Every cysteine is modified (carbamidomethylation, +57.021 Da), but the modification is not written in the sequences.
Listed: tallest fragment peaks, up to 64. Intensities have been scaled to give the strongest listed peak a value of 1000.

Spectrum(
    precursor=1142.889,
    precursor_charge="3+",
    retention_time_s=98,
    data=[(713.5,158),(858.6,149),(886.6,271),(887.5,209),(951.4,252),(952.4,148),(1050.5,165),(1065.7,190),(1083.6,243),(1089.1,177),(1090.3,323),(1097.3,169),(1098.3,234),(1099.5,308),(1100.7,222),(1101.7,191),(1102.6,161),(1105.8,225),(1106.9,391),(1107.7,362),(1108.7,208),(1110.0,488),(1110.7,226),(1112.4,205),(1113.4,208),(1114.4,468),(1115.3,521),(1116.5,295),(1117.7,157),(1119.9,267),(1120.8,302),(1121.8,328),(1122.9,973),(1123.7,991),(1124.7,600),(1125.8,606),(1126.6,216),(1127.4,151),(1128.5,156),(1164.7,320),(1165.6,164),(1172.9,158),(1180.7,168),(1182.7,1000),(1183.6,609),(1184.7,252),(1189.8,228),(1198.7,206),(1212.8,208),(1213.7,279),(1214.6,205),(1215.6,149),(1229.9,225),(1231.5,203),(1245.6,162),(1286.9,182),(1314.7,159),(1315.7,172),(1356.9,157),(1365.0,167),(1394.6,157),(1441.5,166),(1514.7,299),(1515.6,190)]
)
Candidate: AVVEGLEGTLNVPVSDTVNW(diox)TNNVTYM(ox)LQSK, 35%
Interpreted peaks:
- y(7)+, 886.6
- y(9)+, 1099.5
- y(10)+, 1213.7
- y(11)+, 1314.7
- y(19)++, 1122.9
- y(20)++, 1172.9
- y(21)++, 1229.9
- b(11)+, 1083.6
- b(12)+, 1182.7
- b(22)++, 1164.7
- b(23)-H2O++, 1212.8
- b(11)-H2O+ or y(18)-H2O++, 1065.7
- y(27)++ or y(12)-H2O+, 1514.7
- b(12)+ iso1, 1183.6
- y(10)+ iso1, 1214.6

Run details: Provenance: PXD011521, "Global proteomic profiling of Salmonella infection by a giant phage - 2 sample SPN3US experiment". Proteins were digested with trypsin. These spectra were measured on LTQ Orbitrap Velos. Fragment tolerance: 0.5 m/z.